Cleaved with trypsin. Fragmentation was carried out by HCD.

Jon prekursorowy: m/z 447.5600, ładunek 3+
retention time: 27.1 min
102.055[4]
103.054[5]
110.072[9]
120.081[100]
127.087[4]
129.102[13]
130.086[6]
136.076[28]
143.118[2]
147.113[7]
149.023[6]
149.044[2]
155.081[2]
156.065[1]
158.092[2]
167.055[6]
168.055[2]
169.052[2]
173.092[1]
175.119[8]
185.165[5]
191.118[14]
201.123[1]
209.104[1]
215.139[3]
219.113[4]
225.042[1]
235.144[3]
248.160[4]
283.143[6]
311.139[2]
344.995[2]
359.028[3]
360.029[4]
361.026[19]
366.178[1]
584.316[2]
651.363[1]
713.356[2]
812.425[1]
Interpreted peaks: 147.113 is y1 +K | 248.160 is y2 +T | 584.316 is y5 +HAQ | 713.356 is y6 +E | 812.425 is y7 +V | 219.113 is b2 +FA | 366.178 is b3 +F | 129.102 is y1-H2O | 130.086 is y1-NH3 | 191.118 is a2 | 209.104 is int HA | 283.143 is int FY-CO | 311.139 is int FY | 102.055 is Imm-E | 110.072 is Imm-H | 120.081 is Imm-F | 136.076 is Imm-Y
Potential peptides:
- FAFYVEHAQTK | almost certain
Calculated mass: 1339.6561 Da | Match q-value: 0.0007 | Precursor neutral mass: 1339.658 Da | Stretches of unproven order: F1-A2, H7-Q9